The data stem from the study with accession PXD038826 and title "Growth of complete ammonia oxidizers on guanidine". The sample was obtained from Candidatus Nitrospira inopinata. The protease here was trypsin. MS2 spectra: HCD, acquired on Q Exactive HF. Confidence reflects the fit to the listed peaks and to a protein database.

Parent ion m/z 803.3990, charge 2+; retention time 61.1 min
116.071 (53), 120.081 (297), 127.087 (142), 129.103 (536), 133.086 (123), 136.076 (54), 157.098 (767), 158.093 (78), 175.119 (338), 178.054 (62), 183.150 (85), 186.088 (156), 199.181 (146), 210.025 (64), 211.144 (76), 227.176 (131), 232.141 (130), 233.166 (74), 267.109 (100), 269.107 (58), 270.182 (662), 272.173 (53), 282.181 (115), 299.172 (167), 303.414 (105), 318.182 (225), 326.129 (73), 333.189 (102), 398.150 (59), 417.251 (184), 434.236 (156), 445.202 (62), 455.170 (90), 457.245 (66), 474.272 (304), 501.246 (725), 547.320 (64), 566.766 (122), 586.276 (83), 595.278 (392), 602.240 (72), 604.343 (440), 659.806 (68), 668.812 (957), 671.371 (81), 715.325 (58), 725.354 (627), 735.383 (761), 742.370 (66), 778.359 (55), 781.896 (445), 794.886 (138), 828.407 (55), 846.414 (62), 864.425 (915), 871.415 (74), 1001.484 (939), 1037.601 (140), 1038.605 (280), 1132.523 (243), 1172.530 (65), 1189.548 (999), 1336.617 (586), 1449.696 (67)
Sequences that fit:
1. (carb)-ILFGMHEMGLTSAR 90%
Precursor error: +1.9 ppm
Explained intensity: 80%
Backbone bonds with an ion: 12 of 13
Protein match: DNA gyrase subunit A (gyrA, A0A0S4KRK0)
Position in protein: 47-60
Protein's organism: Candidatus Nitrospira
Stretches of unproven order: S12-A13
Peak identities:
y11: 1189.55
y12^2: 668.81
y9: 1001.48
y8: 864.43
b1: 157.10
y7: 735.38
y9^2: 501.25
b2: 270.18
y13^2: 725.35
y12: 1336.62
a1: 129.10
y6: 604.34
y11^2: 595.28
y1: 175.12
b4: 474.27
imm(F): 120.08
y10: 1132.52
int. LFG: 318.18
b3: 417.25
y4: 434.24
prec-NH3^2: 794.89
y10^2: 566.77
y3: 333.19
int. HE: 267.11
int. GMHE: 455.17
y11-H2O^2: 586.28
y1-NH3: 158.09
b7: 871.42
int. GMH: 326.13
y12-H2O^2: 659.81
y13: 1449.70
b6: 742.37
y11-NH3: 1172.53
y5: 547.32
y8-H2O: 846.41
int. MHE: 398.15
int. MH: 269.11